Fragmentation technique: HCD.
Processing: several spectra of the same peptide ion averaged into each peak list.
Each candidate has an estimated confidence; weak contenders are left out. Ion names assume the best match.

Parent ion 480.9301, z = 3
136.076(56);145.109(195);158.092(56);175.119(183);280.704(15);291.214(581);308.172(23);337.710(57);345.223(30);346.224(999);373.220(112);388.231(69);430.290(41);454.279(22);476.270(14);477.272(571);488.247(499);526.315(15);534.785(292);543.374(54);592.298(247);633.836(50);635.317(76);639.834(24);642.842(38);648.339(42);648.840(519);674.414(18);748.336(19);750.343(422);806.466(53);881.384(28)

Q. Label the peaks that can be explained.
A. intact tag = 145.109, y1-NH3 = 158.092, y1 = 175.119, y3++ = 280.704, y4-NH3++ = 337.710, a2 = 345.223, y4++ = 346.224, b2 = 373.220, y2-NH3 = 430.290, y6++ = 477.272, b3 = 488.247, y7++ = 534.785, y3-NH3 = 543.374, y8++ = 592.298, b8++ = 633.836, b4 = 635.317, y4-NH3 = 674.414, b5 = 750.343, y5 = 806.466, b6 = 881.384

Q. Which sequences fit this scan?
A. (itraq4)-LDDFDMLK(itraq4)R, 0.99

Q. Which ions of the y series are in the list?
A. y1, y3, y4, y5, y6, y7 and y8.

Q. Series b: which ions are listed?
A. b2, b3, b4, b5, b6 and b8.

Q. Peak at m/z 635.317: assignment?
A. m/z 635.317, ion b4, the first 4 residues (LDDF), charge 1+.